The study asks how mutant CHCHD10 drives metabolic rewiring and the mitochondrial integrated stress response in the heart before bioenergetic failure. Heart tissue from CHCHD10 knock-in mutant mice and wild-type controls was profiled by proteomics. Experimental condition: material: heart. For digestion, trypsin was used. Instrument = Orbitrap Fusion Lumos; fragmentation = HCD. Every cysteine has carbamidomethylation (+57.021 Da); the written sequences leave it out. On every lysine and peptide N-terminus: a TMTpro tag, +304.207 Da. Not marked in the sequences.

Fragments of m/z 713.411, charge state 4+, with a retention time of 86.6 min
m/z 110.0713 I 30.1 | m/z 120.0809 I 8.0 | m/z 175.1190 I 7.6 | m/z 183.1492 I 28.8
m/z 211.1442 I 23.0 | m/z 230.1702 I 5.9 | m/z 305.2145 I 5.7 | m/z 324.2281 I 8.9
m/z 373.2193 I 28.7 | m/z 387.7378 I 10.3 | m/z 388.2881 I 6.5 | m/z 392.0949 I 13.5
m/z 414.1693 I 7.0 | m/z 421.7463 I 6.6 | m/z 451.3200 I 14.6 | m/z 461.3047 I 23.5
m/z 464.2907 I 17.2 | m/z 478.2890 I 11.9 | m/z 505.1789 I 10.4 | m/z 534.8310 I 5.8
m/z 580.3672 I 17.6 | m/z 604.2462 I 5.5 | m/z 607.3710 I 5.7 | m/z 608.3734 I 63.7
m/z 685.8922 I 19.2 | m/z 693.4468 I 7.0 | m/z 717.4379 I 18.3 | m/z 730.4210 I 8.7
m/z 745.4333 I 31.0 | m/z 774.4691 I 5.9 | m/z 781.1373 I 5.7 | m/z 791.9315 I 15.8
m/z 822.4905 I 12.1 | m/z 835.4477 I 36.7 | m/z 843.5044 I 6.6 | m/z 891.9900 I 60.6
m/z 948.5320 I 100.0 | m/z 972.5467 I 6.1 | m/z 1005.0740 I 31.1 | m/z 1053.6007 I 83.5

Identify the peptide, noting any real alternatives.
GVFHPIIISPDRIEELGVISQAR [0.99]

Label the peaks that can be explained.
175.1190 = y1, 730.4210 = y7, 843.5044 = y8, 972.5467 = y9, 685.8922 = y12++, 791.9315 = y14++, 835.4477 = y15++, 891.9900 = y16++, 948.5320 = y17++, 1005.0740 = y18++, 1053.6007 = y19++, 461.3047 = b2, 608.3734 = b3, 745.4333 = b4, 373.2193 = b4++, 421.7463 = b5++, 478.2890 = b6++, 534.8310 = b7++, 717.4379 = a4, 183.1492 = int. PI-CO, 211.1442 = int. PI, 324.2281 = int. PII, 110.0713 = imm H, 120.0809 = imm F, 305.2145 = whole tag

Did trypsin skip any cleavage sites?
The missed-cleavage count is 1, with no cut after R12.

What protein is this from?
Aldehyde oxidase 1 (Aox1, O54754), residues 278 to 300.